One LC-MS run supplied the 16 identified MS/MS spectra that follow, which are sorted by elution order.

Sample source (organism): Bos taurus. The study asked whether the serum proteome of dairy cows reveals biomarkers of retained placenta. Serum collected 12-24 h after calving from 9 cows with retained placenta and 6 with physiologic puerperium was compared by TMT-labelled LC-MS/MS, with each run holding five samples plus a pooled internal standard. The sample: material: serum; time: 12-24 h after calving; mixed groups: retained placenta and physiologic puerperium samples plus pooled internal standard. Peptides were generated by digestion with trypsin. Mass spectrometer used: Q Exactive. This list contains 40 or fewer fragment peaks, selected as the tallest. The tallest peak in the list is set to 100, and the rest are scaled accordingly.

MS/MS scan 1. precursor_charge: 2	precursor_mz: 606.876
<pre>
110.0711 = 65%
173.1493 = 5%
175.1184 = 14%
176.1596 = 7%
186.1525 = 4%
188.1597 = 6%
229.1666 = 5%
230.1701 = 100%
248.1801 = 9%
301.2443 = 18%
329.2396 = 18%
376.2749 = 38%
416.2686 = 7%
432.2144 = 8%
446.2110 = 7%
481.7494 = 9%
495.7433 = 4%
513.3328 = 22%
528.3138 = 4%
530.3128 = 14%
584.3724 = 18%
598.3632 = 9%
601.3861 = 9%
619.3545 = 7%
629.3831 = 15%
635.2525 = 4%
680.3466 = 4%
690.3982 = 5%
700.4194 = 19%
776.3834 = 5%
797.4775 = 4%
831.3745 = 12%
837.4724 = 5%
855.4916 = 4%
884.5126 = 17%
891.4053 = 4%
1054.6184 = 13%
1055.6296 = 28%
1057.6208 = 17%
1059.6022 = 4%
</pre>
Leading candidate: (tmt)-VSNVAHK(tmt) [firm]
Bond coverage: 6 of 6
Protein: Thyroxine-binding globulin (SERPINA7, Q9TT36)
Interpreted peaks: 376.2749 [y1], 513.3328 [y2], 584.3724 [y3], 797.4775 [y5], 884.5126 [y6], 329.2396 [b1], 416.2686 [b2], 530.3128 [b3], 629.3831 [b4], 700.4194 [b5], 837.4724 [b6], 301.2443 [a1], 601.3861 [a4], 598.3632 [parent-NH3²⁺], 110.0711 [immonium H], 230.1701 [intact tag]

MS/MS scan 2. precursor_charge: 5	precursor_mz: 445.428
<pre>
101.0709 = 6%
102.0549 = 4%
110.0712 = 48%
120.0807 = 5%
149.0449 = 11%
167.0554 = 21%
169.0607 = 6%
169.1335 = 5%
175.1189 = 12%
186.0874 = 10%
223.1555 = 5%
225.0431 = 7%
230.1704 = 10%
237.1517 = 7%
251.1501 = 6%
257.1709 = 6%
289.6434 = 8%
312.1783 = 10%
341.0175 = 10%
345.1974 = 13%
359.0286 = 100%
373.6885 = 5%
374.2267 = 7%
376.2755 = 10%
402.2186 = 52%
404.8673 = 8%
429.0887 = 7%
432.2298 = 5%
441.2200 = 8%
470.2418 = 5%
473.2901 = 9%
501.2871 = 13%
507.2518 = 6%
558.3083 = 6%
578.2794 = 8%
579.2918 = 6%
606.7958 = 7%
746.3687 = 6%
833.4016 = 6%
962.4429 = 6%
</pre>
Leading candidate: (tmt)-DGVGQEPVHLESPAHEHR [firm]
Bond coverage: 13 of 17
Protein: Alpha-1B-glycoprotein (A1BG, Q2KJF1)
Interpreted peaks: 175.1189 [y1], 312.1783 [y2], 441.2200 [y3], 578.2794 [y4], 289.6434 [y4²⁺], 746.3687 [y6], 373.6885 [y6²⁺], 833.4016 [y7], 962.4429 [y8], 606.7958 [y10²⁺], 404.8673 [y10³⁺], 470.2418 [y12³⁺], 345.1974 [b1], 402.2186 [b2], 501.2871 [b3], 558.3083 [b4], 374.2267 [a2], 473.2901 [a3], 186.0874 [int GQ], 223.1555 [int HL-CO], 251.1501 [int HL], 101.0709 [immonium Q], 102.0549 [immonium E], 110.0712 [immonium H], 230.1704 [intact tag]

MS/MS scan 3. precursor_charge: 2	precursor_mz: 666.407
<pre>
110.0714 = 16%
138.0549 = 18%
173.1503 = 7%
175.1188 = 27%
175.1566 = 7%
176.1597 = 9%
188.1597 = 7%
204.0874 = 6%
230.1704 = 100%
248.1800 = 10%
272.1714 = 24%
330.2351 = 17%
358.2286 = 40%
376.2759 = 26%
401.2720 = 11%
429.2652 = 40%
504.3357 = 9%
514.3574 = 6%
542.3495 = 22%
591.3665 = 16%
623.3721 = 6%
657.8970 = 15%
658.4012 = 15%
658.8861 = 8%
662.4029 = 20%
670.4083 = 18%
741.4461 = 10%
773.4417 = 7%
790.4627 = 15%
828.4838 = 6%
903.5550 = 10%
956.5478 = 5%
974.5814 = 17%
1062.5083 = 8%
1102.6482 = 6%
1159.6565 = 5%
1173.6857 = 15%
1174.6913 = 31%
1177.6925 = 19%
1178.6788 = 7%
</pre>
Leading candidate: (tmt)-QAIQASQK(tmt) [firm]
Bond coverage: 7 of 7
Protein: Complement component C6 (C6, Q29RU4)
Interpreted peaks: 376.2759 [y1], 504.3357 [y2], 591.3665 [y3], 662.4029 [y4], 790.4627 [y5], 903.5550 [y6], 974.5814 [y7], 358.2286 [b1], 429.2652 [b2], 542.3495 [b3], 670.4083 [b4], 741.4461 [b5], 828.4838 [b6], 773.4417 [y5-NH3], 330.2351 [a1], 401.2720 [a2], 514.3574 [a3], 657.8970 [parent-NH3²⁺], 230.1704 [intact tag], 658.4012 [parent-NH3²⁺ M+1]

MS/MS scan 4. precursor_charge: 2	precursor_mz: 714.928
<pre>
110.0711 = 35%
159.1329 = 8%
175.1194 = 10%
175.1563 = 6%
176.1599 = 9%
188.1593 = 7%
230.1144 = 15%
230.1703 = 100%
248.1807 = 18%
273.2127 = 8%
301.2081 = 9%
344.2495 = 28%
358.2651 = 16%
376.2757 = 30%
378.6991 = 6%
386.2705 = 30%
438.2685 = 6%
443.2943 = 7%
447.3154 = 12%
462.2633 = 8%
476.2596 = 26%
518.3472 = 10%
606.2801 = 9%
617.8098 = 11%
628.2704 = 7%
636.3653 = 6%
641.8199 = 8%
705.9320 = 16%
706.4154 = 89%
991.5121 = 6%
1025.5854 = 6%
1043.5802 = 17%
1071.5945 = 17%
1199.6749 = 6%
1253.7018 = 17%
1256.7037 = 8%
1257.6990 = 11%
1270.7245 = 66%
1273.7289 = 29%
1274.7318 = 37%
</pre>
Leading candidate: (tmt)-RGPGGAWAAK(tmt) [firm]
Bond coverage: 5 of 9
Interpreted peaks: 376.2757 [y1], 447.3154 [y2], 518.3472 [y3], 1043.5802 [y9], 386.2705 [b1], 443.2943 [b2], 358.2651 [y1-H2O], 636.3653 [b5-H2O], 705.9320 [parent-H2O²⁺], 706.4154 [parent-NH3²⁺], 230.1703 [intact tag]

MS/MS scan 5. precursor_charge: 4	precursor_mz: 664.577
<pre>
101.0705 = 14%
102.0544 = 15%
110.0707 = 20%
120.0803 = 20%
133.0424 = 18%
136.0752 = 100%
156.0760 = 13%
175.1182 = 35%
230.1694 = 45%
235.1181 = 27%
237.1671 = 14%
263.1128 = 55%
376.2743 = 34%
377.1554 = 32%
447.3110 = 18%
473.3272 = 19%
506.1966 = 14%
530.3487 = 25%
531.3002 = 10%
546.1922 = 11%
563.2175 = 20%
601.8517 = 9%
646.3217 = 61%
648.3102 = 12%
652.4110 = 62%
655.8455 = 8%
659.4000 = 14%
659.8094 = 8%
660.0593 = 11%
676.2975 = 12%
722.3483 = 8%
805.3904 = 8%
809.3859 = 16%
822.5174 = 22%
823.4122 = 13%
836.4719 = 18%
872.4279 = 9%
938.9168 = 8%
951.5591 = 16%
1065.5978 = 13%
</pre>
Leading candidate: (tmt)-SVDDYQEC(cam)YLAM(ox)VPSHAVVAR [good]
Bond coverage: 5 of 20
Protein: Serotransferrin (TF, Q29443)
Interpreted peaks: 175.1182 [y1], 836.4719 [y8], 531.3002 [b3], 646.3217 [b4], 809.3859 [b5], 101.0705 [immonium Q], 102.0544 [immonium E], 110.0707 [immonium H], 133.0424 [immonium C(cam)], 136.0752 [immonium Y], 230.1694 [intact tag]

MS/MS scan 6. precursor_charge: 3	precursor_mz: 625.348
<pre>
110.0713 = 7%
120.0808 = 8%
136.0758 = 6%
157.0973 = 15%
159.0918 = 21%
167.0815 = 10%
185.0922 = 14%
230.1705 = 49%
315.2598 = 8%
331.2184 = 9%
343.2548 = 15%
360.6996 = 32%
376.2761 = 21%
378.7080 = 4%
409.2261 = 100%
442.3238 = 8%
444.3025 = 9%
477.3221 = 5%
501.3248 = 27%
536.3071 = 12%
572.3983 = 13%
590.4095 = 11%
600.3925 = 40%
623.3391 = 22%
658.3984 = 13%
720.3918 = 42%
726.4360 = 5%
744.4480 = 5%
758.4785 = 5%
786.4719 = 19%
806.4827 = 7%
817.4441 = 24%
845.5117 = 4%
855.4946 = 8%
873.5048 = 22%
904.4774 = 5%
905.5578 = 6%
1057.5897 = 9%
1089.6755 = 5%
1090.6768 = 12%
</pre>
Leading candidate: (tmt)-TIGVWSPSPPSC(cam)K(tmt) [firm]
Bond coverage: 12 of 12
Protein: C4b-binding protein alpha chain (C4BPA, Q28065)
Interpreted peaks: 376.2761 [y1], 536.3071 [y2], 623.3391 [y3], 720.3918 [y4], 360.6996 [y4²⁺], 817.4441 [y5], 409.2261 [y5²⁺], 904.4774 [y6], 331.2184 [b1], 444.3025 [b2], 501.3248 [b3], 600.3925 [b4], 786.4719 [b5], 873.5048 [b6], 1057.5897 [b8], 855.4946 [b6-H2O], 572.3983 [a4], 758.4785 [a5], 845.5117 [a6], 157.0973 [int GV], 167.0815 [int SP-H2O], 185.0922 [int SP], 159.0918 [immonium W], 230.1705 [intact tag]
Likely also present: (tmt)-LVTDLTK(tmt) (2+), giving 442.3238 [b2], 477.3221 [y2], 590.4095 [y3], 658.3984 [b4], 806.4827 [y5], 905.5578 [y6]

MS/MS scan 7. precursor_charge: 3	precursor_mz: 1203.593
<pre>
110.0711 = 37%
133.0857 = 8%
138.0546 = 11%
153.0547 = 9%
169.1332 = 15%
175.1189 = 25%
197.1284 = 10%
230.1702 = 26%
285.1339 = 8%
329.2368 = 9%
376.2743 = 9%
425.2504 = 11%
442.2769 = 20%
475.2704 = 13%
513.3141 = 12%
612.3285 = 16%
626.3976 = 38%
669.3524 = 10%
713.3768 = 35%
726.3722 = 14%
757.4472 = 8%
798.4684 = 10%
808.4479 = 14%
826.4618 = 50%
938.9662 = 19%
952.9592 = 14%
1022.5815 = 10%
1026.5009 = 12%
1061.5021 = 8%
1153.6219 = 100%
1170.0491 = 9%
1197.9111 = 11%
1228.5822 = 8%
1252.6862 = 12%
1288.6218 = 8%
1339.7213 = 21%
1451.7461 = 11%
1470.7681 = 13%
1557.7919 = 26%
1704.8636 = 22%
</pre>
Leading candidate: (tmt)-SGTHTLPVEQGDMQGHFSMSVPVESDIAPVAR [firm]
Bond coverage: 16 of 31
Protein: Alpha-2-macroglobulin (A2M, Q7SIH1)
Interpreted peaks: 175.1189 [y1], 442.2769 [y4], 513.3141 [y5], 626.3976 [y6], 1153.6219 [y11], 1252.6862 [y12], 1339.7213 [y13], 1470.7681 [y14], 1557.7919 [y15], 1704.8636 [y16], 475.2704 [b3], 612.3285 [b4], 713.3768 [b5], 826.4618 [b6], 1022.5815 [b8], 726.3722 [b12²⁺], 952.9592 [b16²⁺], 1026.5009 [b17²⁺], 1228.5822 [b21²⁺], 425.2504 [y4-NH3], 808.4479 [b6-H2O], 1061.5021 [b18-NH3²⁺], 1170.0491 [b20-H2O²⁺], 798.4684 [a6], 1197.9111 [parent-NH3³⁺], 169.1332 [int PV-CO], 197.1284 [int PV], 285.1339 [int HF], 110.0711 [immonium H], 230.1702 [intact tag]

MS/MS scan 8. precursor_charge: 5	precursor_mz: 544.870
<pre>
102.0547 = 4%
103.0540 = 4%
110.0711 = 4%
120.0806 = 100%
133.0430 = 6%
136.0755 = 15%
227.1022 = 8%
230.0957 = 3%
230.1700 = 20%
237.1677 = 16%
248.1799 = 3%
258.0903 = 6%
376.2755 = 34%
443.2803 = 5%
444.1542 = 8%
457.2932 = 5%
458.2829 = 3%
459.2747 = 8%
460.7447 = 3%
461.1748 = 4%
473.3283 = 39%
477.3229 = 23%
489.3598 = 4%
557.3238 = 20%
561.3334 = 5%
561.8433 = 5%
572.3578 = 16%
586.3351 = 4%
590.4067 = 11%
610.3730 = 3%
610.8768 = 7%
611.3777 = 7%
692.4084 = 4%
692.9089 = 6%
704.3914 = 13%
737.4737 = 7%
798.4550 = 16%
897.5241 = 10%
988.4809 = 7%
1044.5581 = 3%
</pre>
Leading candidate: (tmt)-AAANFFSASC(cam)VPC(cam)ADQSSFPK(tmt) [good]
Bond coverage: 5 of 20
Protein: Serotransferrin (TF, Q29443)
Interpreted peaks: 376.2755 [y1], 473.3283 [y2], 237.1677 [y2²⁺], 443.2803 [b3], 557.3238 [b4], 704.3914 [b5], 230.0957 [int PC(cam)-CO], 258.0903 [int PC(cam)], 444.1542 [int PC(cam)AD], 120.0806 [immonium F], 133.0430 [immonium C(cam)], 230.1700 [intact tag]

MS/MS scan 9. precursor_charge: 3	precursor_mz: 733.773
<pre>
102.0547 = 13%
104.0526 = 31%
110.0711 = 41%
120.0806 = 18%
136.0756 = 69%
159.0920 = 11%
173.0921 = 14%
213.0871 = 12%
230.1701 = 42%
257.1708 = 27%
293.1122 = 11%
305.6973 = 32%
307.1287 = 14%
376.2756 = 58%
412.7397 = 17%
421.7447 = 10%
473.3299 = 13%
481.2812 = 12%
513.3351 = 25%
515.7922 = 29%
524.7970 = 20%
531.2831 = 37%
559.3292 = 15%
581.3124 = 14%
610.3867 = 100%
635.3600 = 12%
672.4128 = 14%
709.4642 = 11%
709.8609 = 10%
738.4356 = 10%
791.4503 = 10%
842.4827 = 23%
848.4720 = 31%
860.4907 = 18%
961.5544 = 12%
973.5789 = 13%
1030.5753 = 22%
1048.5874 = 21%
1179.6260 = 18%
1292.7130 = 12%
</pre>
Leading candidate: (tmt)-LEYVGGISMLVVVPHK(tmt) [firm]
Bond coverage: 10 of 15
Protein: Serpin family D member 1 (SERPIND1, F6R4P6)
Interpreted peaks: 376.2756 [y1], 513.3351 [y2], 257.1708 [y2²⁺], 610.3867 [y3], 305.6973 [y3²⁺], 635.3600 [b3], 791.4503 [b5], 848.4720 [b6], 961.5544 [b7], 1048.5874 [b8], 1179.6260 [b9], 1292.7130 [b10], 1030.5753 [b8-H2O], 293.1122 [int EY], 102.0547 [immonium E], 104.0526 [immonium M], 110.0711 [immonium H], 136.0756 [immonium Y], 230.1701 [intact tag]

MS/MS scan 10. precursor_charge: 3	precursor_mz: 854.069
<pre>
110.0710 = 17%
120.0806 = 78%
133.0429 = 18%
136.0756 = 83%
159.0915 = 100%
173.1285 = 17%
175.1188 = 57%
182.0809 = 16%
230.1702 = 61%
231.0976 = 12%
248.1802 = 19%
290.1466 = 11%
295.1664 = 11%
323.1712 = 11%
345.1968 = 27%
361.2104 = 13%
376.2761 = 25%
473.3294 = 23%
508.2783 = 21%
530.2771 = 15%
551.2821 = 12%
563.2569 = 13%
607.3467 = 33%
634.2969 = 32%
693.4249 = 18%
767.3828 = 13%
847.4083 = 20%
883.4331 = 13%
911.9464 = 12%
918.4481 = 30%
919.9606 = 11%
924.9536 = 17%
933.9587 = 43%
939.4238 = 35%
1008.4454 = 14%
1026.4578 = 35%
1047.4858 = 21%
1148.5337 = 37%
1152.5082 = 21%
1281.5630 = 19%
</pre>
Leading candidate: (tmt)-MFVC(cam)GDSWSITEANVAC(cam)IDR [firm]
Bond coverage: 14 of 19
Protein: Complement factor I (CFI, A0A3Q1MIF4)
Interpreted peaks: 175.1188 [y1], 290.1466 [y2], 563.2569 [y4], 634.2969 [y5], 847.4083 [y7], 918.4481 [y8], 1047.4858 [y9], 1148.5337 [y10], 361.2104 [b1], 508.2783 [b2], 607.3467 [b3], 767.3828 [b4], 939.4238 [b6], 1026.4578 [b7], 1008.4454 [b7-H2O], 1281.5630 [b9-H2O], 231.0976 [int TE], 120.0806 [immonium F], 133.0429 [immonium C(cam)], 159.0915 [immonium W], 230.1702 [intact tag]

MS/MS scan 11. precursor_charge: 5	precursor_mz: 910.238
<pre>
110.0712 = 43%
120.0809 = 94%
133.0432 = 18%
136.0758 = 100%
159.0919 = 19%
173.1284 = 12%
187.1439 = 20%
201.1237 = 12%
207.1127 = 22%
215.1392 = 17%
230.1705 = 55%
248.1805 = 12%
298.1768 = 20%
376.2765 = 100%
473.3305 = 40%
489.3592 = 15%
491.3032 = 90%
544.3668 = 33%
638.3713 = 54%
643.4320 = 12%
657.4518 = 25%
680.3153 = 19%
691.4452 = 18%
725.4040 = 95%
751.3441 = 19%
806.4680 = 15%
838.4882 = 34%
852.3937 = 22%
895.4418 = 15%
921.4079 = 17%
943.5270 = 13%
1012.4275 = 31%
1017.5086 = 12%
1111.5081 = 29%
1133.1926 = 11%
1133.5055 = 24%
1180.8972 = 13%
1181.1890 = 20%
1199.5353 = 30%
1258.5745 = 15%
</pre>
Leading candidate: (tmt)-YQDDTC(cam)YGDAGSAFVVHDK(tmt)EDDTWYAAGILSFDK(tmt) [good]
Bond coverage: 9 of 33
Protein: Haptoglobin (HP, Q2TBU0)
Interpreted peaks: 376.2765 [y1], 491.3032 [y2], 638.3713 [y3], 725.4040 [y4], 838.4882 [y5], 751.3441 [b4], 852.3937 [b5], 1012.4275 [b6], 1199.5353 [b28³⁺], 173.1284 [int LS-CO], 201.1237 [int LS], 110.0712 [immonium H], 120.0809 [immonium F], 133.0432 [immonium C(cam)], 136.0758 [immonium Y], 159.0919 [immonium W], 230.1705 [intact tag]

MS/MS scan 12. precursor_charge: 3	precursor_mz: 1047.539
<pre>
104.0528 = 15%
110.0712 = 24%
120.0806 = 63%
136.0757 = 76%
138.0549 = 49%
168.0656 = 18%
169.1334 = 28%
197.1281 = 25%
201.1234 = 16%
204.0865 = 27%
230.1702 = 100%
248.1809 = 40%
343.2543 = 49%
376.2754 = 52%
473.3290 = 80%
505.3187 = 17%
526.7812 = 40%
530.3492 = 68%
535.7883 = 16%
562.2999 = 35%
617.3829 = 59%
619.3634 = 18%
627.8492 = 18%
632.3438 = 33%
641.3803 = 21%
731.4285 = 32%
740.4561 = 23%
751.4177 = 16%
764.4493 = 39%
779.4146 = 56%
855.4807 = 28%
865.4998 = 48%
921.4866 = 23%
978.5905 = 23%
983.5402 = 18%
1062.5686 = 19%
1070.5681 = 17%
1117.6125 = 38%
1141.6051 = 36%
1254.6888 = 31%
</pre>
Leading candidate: (tmt)-LPSNVDQSALSC(cam)SLSADGMLTFSGPK(tmt) [firm]
Bond coverage: 15 of 25
Protein: Alpha-crystallin A chain (CRYAA, P02470)
Interpreted peaks: 376.2754 [y1], 473.3290 [y2], 530.3492 [y3], 617.3829 [y4], 764.4493 [y5], 865.4998 [y6], 978.5905 [y7], 343.2543 [b1], 641.3803 [b4], 740.4561 [b5], 855.4807 [b6], 983.5402 [b7], 1070.5681 [b8], 1141.6051 [b9], 1254.6888 [b10], 201.1234 [int LS], 104.0528 [immonium M], 120.0806 [immonium F], 230.1702 [intact tag]

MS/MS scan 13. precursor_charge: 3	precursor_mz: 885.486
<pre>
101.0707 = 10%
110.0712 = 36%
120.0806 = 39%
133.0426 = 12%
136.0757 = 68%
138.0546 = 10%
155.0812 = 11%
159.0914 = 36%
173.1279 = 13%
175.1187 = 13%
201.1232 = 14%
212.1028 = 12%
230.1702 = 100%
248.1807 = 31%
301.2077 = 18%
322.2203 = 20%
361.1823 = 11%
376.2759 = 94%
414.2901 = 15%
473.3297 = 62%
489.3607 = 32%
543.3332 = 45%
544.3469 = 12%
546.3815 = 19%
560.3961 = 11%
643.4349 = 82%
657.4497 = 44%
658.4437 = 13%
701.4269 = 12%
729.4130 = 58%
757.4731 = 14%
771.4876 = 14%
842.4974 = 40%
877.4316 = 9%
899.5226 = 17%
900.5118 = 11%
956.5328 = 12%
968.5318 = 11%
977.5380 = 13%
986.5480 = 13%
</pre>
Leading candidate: (tmt)-ALEWLGVIYSGGSTGYNPALK(tmt) [good]
Bond coverage: 11 of 20
Protein: Ig-like domain-containing protein (A0AAA9SHI3)
Interpreted peaks: 376.2759 [y1], 489.3607 [y2], 560.3961 [y3], 657.4497 [y4], 771.4876 [y5], 301.2077 [b1], 414.2901 [b2], 543.3332 [b3], 729.4130 [b4], 842.4974 [b5], 899.5226 [b6], 212.1028 [int NP], 136.0757 [immonium Y], 159.0914 [immonium W], 230.1702 [intact tag]

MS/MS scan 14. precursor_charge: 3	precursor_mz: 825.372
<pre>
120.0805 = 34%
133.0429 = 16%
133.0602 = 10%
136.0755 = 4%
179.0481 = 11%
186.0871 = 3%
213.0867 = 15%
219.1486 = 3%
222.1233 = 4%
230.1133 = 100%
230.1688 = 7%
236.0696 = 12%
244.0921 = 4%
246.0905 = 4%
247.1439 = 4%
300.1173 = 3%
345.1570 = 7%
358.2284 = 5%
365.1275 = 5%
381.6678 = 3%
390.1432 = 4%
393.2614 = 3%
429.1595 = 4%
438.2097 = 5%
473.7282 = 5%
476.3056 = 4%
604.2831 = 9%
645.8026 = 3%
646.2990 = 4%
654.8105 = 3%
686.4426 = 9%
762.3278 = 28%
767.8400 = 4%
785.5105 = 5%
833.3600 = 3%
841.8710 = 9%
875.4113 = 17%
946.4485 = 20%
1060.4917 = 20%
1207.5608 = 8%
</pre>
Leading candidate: (tmt)-QC(cam)EDLANFTENMVVFGC(cam)PN [firm]
Bond coverage: 9 of 18
Protein: Complement C3 (C3, Q2UVX4)
Interpreted peaks: 133.0602 [y1], 230.1133 [y2], 390.1432 [y3], 358.2284 [b1], 762.3278 [b4], 875.4113 [b5], 946.4485 [b6], 1060.4917 [b7], 1207.5608 [b8], 213.0867 [y2-NH3], 186.0871 [int AN], 219.1486 [int VF-CO], 244.0921 [int EN], 246.0905 [int NM], 247.1439 [int VF], 345.1570 [int NMV], 365.1275 [int FGC(cam)], 120.0805 [immonium F], 133.0429 [immonium C(cam)], 230.1688 [intact tag]

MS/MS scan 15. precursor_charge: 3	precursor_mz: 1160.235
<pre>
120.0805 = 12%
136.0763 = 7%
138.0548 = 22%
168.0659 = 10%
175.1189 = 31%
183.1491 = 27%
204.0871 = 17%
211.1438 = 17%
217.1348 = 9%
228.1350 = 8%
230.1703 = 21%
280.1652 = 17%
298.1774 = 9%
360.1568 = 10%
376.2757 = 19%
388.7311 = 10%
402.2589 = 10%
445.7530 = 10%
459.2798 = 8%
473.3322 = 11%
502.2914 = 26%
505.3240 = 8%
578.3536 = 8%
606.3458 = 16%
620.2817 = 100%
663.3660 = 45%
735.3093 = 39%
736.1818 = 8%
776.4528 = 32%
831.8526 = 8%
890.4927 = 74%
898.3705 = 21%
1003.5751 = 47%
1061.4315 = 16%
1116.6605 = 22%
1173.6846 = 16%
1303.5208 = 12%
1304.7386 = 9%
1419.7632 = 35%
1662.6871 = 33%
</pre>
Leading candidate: (tmt)-TAGFGINILGMDPLSTPFDNQYYNGLC(cam)DR [good]
Bond coverage: 13 of 28
Protein: Complement component C9 (C9, Q3MHN2)
Interpreted peaks: 175.1189 [y1], 620.2817 [y5], 402.2589 [b2], 459.2798 [b3], 606.3458 [b4], 663.3660 [b5], 776.4528 [b6], 890.4927 [b7], 1003.5751 [b8], 1116.6605 [b9], 1173.6846 [b10], 1304.7386 [b11], 1419.7632 [b12], 578.3536 [a4], 183.1491 [int PL-CO], 211.1438 [int PL], 228.1350 [int IN], 280.1652 [int PLS-H2O], 298.1774 [int PLS], 360.1568 [int PFD], 120.0805 [immonium F], 136.0763 [immonium Y], 230.1703 [intact tag]

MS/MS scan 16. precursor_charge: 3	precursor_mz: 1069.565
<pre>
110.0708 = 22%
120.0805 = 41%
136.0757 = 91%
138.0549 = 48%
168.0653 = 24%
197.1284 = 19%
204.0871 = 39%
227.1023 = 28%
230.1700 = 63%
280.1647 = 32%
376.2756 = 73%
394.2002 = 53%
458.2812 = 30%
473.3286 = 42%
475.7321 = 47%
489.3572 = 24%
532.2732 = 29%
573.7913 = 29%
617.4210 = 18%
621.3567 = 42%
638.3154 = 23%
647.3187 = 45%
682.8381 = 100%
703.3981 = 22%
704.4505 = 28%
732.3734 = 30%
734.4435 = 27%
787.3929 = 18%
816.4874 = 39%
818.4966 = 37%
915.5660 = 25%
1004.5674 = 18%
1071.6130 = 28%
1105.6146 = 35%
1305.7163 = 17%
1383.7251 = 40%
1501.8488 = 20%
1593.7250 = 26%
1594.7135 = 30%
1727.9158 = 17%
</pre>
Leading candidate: (tmt)-DFGTHYITEAVLGGIYEYTLIMNK(tmt) [good]
Bond coverage: 9 of 23
Protein: Complement component C8 beta chain (C8B, F1N102)
Interpreted peaks: 376.2756 [y1], 621.3567 [y3], 734.4435 [y4], 787.3929 [b5], 394.2002 [b5²⁺], 475.7321 [b6²⁺], 532.2732 [b7²⁺], 647.3187 [b9²⁺], 682.8381 [b10²⁺], 732.3734 [b11²⁺], 573.7913 [b8-H2O²⁺], 638.3154 [b9-H2O²⁺], 110.0708 [immonium H], 120.0805 [immonium F], 136.0757 [immonium Y], 230.1700 [intact tag]